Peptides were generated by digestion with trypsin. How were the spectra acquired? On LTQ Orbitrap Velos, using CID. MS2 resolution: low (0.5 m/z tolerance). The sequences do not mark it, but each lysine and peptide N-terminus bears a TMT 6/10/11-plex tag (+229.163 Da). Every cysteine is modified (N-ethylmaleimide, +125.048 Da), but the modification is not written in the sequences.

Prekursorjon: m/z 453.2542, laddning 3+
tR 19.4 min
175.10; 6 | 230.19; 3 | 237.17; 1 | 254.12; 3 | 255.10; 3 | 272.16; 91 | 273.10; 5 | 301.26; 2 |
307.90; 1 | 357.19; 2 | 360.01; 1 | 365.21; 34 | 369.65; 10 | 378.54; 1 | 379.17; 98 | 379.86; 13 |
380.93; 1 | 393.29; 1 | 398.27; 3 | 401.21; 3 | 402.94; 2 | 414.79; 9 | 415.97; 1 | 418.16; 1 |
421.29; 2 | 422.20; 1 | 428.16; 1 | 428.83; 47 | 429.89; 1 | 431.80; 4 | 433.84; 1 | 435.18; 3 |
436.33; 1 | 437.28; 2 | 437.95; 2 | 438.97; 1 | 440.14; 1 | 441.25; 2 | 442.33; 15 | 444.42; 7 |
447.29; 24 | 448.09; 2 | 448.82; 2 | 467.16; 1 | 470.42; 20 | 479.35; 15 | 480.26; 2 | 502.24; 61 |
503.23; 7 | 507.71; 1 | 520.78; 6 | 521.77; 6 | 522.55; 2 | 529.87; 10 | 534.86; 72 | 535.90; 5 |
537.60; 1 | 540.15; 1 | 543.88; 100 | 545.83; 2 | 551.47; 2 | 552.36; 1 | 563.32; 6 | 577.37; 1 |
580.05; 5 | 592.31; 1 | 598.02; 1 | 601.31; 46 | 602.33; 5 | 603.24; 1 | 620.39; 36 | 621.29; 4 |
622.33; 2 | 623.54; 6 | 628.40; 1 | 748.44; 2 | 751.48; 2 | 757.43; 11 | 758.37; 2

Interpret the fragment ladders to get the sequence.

The precursor at m/z 453.2542, charge 3+, has a neutral mass of 1356.741 Da.

The y ions, taken from the C-terminus, build up from water plus a proton (19.018):
y1 175.10: +156.08 = R
y2 272.16: +97.06 = P
y3 401.21: +129.05 = E
y4 502.24: +101.03 = T
y5 601.31: +99.07 = V
Between the last y ion and the whole peptide (MH+): 756.44 = a gap, not read here

We read the b series from the N-terminus, starting from a proton (1.007):
b? 563.32: +562.31 = maybe F + W, or M(+15.99) + W, after taking off the terminal +229.16; order not shown
b? 620.39: +57.07 = G
b? 757.43: +137.04 = H

These singly charged ions give only part of the sequence: [gap 562.31]GHVTEPR.

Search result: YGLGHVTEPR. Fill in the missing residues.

The gap of 562.31 is (tmt)-YGL, calculated 562.332.
Whole peptide: calculated 1356.735 Da, measured 1356.741.

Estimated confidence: 0.99
Interpreted peaks: 175.10 = y1; 254.12 = y2-H2O; 272.16 = y2; 365.21 = a1; 369.65 = y6^2+; 379.17 = b5^2+; 398.27 = y7^2+; 401.21 = y3; 428.83 = b6^2+; 447.29 = precursor-H2O^3+; 470.42 = b7-H2O^2+; 479.35 = b7^2+; 502.24 = y4; 503.23 = y4 13C; 534.86 = b8-H2O^2+; 543.88 = b8^2+; 563.32 = b3; 601.31 = y5; 620.39 = b4; 621.29 = b4 13C; 757.43 = b5; 758.37 = b5 13C